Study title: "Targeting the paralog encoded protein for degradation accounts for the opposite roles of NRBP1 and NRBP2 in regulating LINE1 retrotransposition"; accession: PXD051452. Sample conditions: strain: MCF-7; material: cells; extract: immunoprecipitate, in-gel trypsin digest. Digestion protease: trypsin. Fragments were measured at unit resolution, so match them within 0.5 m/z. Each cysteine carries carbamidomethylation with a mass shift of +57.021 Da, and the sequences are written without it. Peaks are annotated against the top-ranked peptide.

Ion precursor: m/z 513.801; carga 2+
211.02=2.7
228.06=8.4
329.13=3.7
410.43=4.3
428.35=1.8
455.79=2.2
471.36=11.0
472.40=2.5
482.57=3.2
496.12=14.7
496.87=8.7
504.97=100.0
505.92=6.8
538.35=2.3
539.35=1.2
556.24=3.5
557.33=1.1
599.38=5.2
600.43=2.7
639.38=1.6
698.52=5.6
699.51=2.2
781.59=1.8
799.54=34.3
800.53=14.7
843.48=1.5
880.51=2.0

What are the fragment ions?
ion	m/z
y(4)+	471.36
y(5)+	599.38
y(6)+	698.52
y(7)+	799.54
b(2)+	228.06
b(3)+	329.13
b(4)+	428.35
b(5)+	556.24
b(8)+	880.51
b(2)-NH3+	211.02
b(4)-H2O+	410.43
b(5)-H2O+	538.35
precursor-H2O++	504.97
y(4)+ isotope	472.40
b(5)+ isotope	557.33
y(5)+ isotope	600.43
y(6)+ isotope	699.51
y(7)+ isotope	800.53

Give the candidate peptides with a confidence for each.
1) VQTVQPVQK (99%)

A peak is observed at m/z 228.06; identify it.
Peak at m/z 228.06, assigned b(2)+: the first 2 residues (VQ), charge 1+.

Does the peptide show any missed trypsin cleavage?
None present.

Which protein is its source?
Kinesin-like protein KIF24 (KIF24, Q5T7B8), residues 706 to 714.